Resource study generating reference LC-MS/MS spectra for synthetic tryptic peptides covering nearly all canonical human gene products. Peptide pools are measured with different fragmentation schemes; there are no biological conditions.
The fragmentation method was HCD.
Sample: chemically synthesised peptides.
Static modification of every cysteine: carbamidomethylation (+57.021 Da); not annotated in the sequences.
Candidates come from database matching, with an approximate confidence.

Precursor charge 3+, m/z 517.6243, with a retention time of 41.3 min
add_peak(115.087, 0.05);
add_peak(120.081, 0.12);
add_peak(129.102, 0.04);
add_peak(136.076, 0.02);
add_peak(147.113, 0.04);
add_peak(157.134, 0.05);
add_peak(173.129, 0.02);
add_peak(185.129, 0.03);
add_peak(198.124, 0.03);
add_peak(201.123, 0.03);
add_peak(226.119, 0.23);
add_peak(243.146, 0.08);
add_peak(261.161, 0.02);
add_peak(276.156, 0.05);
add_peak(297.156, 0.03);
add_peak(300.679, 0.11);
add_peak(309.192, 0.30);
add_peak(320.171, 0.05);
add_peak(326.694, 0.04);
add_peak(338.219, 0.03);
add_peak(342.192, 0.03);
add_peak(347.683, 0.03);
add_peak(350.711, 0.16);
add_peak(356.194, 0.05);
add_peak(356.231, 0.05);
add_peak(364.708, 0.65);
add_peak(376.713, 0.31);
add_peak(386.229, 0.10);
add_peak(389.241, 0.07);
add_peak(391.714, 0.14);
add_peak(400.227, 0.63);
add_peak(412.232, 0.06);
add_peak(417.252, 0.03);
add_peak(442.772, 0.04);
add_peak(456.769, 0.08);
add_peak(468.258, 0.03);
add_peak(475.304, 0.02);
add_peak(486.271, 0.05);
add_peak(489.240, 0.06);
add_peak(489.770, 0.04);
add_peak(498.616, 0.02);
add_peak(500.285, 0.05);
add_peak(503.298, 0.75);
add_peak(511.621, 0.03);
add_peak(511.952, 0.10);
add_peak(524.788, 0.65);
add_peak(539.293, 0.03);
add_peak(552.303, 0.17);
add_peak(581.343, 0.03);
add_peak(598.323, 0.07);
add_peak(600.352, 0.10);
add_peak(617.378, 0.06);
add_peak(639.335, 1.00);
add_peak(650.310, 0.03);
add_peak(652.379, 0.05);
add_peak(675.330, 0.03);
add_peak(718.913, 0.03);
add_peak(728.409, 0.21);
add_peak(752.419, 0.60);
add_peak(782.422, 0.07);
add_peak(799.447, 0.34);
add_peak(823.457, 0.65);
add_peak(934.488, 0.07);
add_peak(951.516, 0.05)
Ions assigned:
* 147.113 = y1+ +K
* 276.156 = y2+ +E
* 389.241 = y3+ +L
* 552.303 = y4+ +Y
* 639.335 = y5+ +S
* 320.171 = y5++
* 752.419 = y6+ +I
* 376.713 = y6++
* 823.457 = y7+ +A
* 412.232 = y7++
* 951.516 = y8+ +Q
* 524.788 = y9++ +P
* 598.323 = y10++ +F
* 718.913 = y12++ +KL
* 243.146 = b2+ +NK
* 356.231 = b3+ +L
* 503.298 = b4+ +F
* 600.352 = b5+ +P
* 300.679 = b5++
* 728.409 = b6+ +Q
* 364.708 = b6++
* 799.447 = b7+ +A
* 400.227 = b7++
* 456.769 = b8++ +I
* 500.285 = b9++ +S
* 129.102 = y1-H2O+
* 934.488 = y8-NH3+
* 226.119 = b2-NH3+
* 338.219 = b3-H2O+
* 486.271 = b4-NH3+
* 356.194 = b6-NH3++
* 782.422 = b7-NH3+
* 391.714 = b7-NH3++
* 475.304 = a4+
* 511.621 = p-H2O+++
* 511.952 = p-NH3+++
* 157.134 = int. AI-CO
* 173.129 = int. IS-CO
* 185.129 = int. AI
* 201.123 = int. IS
* 261.161 = int. LF
* 297.156 = int. PQA
* 120.081 = Imm-F
* 136.076 = Imm-Y
What it could be:
1. NKLFPQAISYLEK - 0.99
Calculated monoisotopic mass: 1549.8504 Da | Mass error: +0.4 ppm